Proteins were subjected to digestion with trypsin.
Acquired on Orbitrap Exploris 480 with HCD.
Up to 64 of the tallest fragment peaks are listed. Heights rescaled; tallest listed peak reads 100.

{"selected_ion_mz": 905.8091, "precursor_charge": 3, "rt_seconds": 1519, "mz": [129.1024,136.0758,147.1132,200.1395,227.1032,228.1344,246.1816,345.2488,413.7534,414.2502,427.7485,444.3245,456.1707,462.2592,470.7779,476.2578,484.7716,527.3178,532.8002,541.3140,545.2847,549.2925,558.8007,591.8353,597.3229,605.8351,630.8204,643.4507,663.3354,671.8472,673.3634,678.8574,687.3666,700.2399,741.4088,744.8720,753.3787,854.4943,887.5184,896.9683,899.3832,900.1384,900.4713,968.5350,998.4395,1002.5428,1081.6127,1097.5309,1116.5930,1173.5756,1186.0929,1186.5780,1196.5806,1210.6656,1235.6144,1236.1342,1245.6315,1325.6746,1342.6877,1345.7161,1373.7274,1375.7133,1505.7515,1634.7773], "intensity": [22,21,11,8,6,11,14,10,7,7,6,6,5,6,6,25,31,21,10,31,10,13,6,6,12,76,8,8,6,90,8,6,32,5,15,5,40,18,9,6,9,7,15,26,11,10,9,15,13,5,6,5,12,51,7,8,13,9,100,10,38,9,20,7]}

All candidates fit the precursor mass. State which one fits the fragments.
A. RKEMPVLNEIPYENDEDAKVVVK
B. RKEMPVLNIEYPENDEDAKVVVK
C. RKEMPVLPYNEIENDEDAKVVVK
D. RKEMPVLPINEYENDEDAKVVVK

B
Matched ions (b and y): 24 for A, 30 for B, 17 for C and 17 for D.

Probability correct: 0.99
Assignments: 147.11 y1, 246.18 y2, 345.25 y3, 444.32 y4, 643.45 y6, 887.52 y8, 1002.54 y9, 1116.59 y10, 558.80 y10^2, 1245.63 y11, 1342.69 y12, 671.85 y12^2, 1505.75 y13, 753.38 y13^2, 1634.78 y14, 414.25 b3, 545.28 b4, 741.41 b6, 854.49 b7, 427.75 b7^2, 968.54 b8, 484.77 b8^2, 1081.61 b9, 541.31 b9^2, 1210.67 b10, 605.84 b10^2, 1373.73 b11, 687.37 b11^2, 1186.09 b20^2, 1235.61 b21^2, 129.10 y1-H2O, 1325.67 y12-NH3, 663.34 y12-NH3^2, 744.87 y13-NH3^2, 476.26 b8-NH3^2, 532.80 b9-NH3^2, 597.32 b10-NH3^2, 678.86 b11-NH3^2, 900.14 precursor-NH3^3, 200.14 internal AK, 227.10 internal PE, 228.13 internal LN, 456.17 internal PEND, 700.24 internal PENDED, 136.08 immonium Y, 900.47 precursor-NH3^3 13C